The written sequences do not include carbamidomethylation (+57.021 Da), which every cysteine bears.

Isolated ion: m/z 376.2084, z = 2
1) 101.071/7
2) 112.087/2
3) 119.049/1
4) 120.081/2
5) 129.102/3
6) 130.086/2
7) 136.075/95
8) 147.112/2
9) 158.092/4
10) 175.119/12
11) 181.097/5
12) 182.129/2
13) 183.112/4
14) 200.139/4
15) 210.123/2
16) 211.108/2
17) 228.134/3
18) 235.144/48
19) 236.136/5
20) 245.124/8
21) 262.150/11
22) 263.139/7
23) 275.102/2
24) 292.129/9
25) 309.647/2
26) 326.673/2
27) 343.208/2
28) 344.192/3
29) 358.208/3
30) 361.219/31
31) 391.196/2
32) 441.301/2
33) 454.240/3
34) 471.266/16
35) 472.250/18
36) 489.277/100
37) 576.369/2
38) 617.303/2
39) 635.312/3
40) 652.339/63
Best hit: VYVTGGR, probability 0.60
Neutral mass: 750.402 Da
Marked peaks:
112.087 → immonium R-NH3
136.075 → immonium Y
158.092 → y1-NH3
175.119 → y1
235.144 → a2
236.136 → y5-H2O++
263.139 → b2
326.673 → y6++
344.192 → b3-H2O
471.266 → y5-H2O
472.250 → y5-NH3
489.277 → y5
635.312 → y6-NH3
652.339 → y6

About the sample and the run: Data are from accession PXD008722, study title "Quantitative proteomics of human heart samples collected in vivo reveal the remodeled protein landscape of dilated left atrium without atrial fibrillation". The material is from Homo sapiens. Recorded for this sample: material: right atrium biopsy; clinical group: mitral valve regurgitation; fraction: 1. Peptides were produced with trypsin as the protease. Acquired on Q Exactive with HCD.